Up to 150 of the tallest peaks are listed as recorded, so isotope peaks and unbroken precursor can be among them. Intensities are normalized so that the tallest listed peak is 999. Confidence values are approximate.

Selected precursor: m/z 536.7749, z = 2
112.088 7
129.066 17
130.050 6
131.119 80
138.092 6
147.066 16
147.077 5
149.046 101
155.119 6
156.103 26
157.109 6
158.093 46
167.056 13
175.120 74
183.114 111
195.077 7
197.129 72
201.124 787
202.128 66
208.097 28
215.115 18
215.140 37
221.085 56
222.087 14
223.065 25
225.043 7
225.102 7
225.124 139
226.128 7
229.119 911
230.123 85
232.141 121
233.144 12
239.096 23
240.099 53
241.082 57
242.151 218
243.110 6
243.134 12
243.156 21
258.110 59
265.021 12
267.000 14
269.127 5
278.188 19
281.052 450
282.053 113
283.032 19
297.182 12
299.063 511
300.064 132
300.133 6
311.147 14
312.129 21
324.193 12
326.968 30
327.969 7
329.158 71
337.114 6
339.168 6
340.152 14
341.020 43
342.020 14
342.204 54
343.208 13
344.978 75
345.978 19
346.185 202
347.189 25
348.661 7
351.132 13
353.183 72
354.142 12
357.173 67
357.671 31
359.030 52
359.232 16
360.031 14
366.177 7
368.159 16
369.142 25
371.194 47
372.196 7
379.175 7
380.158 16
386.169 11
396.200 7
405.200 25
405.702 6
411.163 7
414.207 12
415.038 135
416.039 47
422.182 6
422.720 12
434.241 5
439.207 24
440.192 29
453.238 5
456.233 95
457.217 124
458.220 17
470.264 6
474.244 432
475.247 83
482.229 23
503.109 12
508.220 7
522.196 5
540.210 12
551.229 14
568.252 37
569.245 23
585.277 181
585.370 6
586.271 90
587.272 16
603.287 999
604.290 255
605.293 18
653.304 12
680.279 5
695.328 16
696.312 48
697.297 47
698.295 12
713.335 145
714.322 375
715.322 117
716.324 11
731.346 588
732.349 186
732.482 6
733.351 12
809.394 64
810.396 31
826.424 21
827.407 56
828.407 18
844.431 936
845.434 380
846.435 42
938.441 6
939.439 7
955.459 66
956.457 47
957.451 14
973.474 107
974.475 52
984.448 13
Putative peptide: VELQEQNGR, near certain
Modifications: none
Chemical formula: C43H73N15O17
Precursor mass error: +4.1 ppm
Matched intensity: 73%
Backbone bonds with an ion: 8 of 8
Neutral mass: 1071.535 Da
Order taken from the database: none
Interpreted peaks:
y5 603.287
y7 844.431
b2 229.119
a2 201.124
y6 731.346
y4 474.244
y7 M+1 845.434
y6-NH3 714.322
y5 M+1 604.290
int(LQ) 242.151
y3 346.185
y6 M+1 732.349
y5-H2O 585.277
y6-H2O 713.335
int(EL-H2O) 225.124
y4-NH3 457.217
y2 232.141
y6-NH3 M+1 715.322
y8 973.474
y4-H2O 456.233
b2 M+1 230.123
y4 M+1 475.247
y1 175.120
int(ELQ-H2O) 353.183
y3-NH3 329.158
y6-H2O++ 357.173
a2 M+1 202.128
y8-H2O 955.459
int(QE) 258.110
y7-NH3 827.407
b3 342.204
int(QE-H2O) 240.099
y8 M+1 974.475
y8-H2O M+1 956.457
int(ELQ) 371.194
y1-NH3 158.093
y7 M+2 846.435
int(EL-CO) 215.140
y6-H2O++ M+1 357.671
y3 M+1 347.189
int(LQ) M+1 243.156
y7-H2O 826.424
y2-NH3 215.115
y5 M+2 605.293
y7-NH3 M+1 828.407
y4-NH3 M+1 458.220
int(QEQ-H2O) 368.159
b3 M+1 343.208
y7++ 422.720
int(EL) 243.134
y7-NH3++ 414.207
y2 M+1 233.144
y6 M+2 733.351
b3-H2O 324.193
int(QEQ) 386.169
y6-NH3 M+2 716.324
y6++ 366.177
int(EL-H2O) M+1 226.128
int(ELQ) M+1 372.196
immonium R-NH3 112.088
int(QN) 243.110
int(QNG) 300.133
y1-H2O 157.109
b4 470.264
b4-NH3 453.238

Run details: Species sampled: Homo sapiens. Digestion was done with trypsin. Fragmentation = HCD.